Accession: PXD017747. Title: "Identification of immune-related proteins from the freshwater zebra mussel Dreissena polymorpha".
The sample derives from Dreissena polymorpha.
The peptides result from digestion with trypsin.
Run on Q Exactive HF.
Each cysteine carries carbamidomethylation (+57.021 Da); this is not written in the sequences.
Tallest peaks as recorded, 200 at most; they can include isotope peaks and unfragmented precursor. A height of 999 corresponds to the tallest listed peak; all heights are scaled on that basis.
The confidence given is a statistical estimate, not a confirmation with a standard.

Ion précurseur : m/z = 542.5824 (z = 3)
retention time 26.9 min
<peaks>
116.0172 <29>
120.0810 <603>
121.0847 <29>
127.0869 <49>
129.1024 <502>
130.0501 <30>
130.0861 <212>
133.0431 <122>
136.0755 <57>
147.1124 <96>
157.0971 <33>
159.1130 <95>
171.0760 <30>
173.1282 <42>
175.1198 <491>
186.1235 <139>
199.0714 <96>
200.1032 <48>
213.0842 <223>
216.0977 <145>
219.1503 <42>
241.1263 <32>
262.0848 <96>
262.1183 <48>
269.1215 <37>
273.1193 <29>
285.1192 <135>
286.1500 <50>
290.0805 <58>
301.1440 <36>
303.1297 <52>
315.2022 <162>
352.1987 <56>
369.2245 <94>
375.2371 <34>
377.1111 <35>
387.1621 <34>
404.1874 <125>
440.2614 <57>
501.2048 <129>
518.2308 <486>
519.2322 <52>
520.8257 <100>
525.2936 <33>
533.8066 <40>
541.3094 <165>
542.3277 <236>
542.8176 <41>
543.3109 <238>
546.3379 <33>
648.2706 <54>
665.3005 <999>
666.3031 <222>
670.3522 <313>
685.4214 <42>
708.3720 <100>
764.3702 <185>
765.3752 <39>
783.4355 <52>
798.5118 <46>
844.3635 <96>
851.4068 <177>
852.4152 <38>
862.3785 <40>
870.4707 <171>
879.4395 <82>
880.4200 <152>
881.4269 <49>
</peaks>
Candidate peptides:
#1 GKQATCESVFNNDR (confidence 99%)
Mods: only the fixed ones; Theoretical neutral mass: 1624.7264 Da; Precursor mass error: -0.6 ppm; Backbone bonds with an ion: 7 of 13; Source protein: Uncharacterized protein (DPMN_118122, A0A9D4JN80); Position in protein: 98-111; Protein's organism: Dreissena polymorpha
Peaks accounted for:
- 665.30: y5
- 120.08: immonium F
- 175.12: y1
- 518.23: y4
- 666.30: y5 M+1
- 764.37: y6
- 851.41: y7
- 186.12: b2
- 501.20: y4-NH3
- 404.19: y3
- 133.04: immonium C(cam)
- 262.08: int. TC
- 844.36: b8-H2O
- 290.08: int. CE
- 648.27: y5-NH3
- 519.23: y4 M+1
- 262.12: int. FN
- 200.10: int. QA
- 862.38: b8
- 765.38: y6 M+1
- 852.42: y7 M+1
- 377.11: int. CES
- 387.16: y3-NH3
- 121.08: immonium F M+1
- 273.12: y2-NH3
Likely co-fragmented peptide: TNSIETAPPR [z=2] - b2 216.10, b3 303.13, y3 369.22, y4 440.26, y5 541.31, y6 670.35, y7 783.44, y8 870.47